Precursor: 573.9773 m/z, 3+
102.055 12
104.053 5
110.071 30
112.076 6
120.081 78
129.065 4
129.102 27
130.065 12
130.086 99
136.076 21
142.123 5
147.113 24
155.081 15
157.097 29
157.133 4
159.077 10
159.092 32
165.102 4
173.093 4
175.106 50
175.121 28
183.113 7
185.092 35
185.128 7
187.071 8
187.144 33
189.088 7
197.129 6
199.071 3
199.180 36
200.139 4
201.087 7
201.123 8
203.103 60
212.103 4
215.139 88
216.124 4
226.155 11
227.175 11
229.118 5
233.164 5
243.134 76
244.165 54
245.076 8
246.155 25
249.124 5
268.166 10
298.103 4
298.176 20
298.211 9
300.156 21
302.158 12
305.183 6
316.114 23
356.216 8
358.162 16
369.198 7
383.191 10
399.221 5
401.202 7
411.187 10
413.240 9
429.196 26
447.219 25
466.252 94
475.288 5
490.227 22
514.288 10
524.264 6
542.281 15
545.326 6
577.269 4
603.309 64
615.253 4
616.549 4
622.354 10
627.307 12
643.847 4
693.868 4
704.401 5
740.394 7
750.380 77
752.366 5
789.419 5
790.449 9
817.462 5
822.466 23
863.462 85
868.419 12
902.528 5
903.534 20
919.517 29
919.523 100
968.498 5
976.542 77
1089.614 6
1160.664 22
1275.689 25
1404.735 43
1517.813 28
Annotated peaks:
m/z 102.055: E immonium
m/z 110.071: H immonium
m/z 120.081: F immonium
m/z 155.081: int PG
m/z 157.133: int AL-CO
m/z 159.077: int DA-CO
m/z 175.106: a2
m/z 175.121: y1
m/z 185.092: b2-H2O
m/z 185.128: int AL
m/z 187.071: int DA
m/z 187.144: int TI-CO
m/z 197.129: int TI-H2O
m/z 199.180: int LL-CO
m/z 203.103: b2
m/z 215.139: int TI
m/z 227.175: int LL
m/z 243.134: int IE
m/z 245.076: int ED
m/z 298.103: int EDA-H2O
m/z 298.176: b3-H2O
m/z 298.211: int ALL
m/z 300.156: int DAL
m/z 302.158: y5^2+
m/z 316.114: int EDA
m/z 358.162: int IED
m/z 369.198: y3
m/z 413.240: int DALL
m/z 429.196: int IEDA
m/z 466.252: y4
m/z 545.326: y9^2+
m/z 603.309: y5
m/z 693.868: y12-H2O^2+
m/z 750.380: y6
m/z 863.462: y7
m/z 976.542: y8
m/z 1089.614: y9
m/z 1160.664: y10
m/z 1275.689: y11
m/z 1404.735: y12
m/z 1517.813: y13
Putative peptide: TTIEDALLLFHPGHR - 99%
Modified residues: none | Monoisotopic mass: 1718.9104 Da | Precursor error: -0.2 ppm | Matched intensity: 61% | Bonds covered: 12 of 14 | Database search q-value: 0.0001 | Protein's organism: Danio rerio | Neutral mass: 1718.910 Da | Order taken from the database: G13-H14

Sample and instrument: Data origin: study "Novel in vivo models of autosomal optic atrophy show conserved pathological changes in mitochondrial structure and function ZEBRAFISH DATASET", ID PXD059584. Source organism: Danio rerio. The sample: material: larval heads. Proteins were digested with trypsin. What were the spectra measured on? Q Exactive. Peaks come from MaxQuant's processed lists, in which most multiply charged fragments are given as 1+.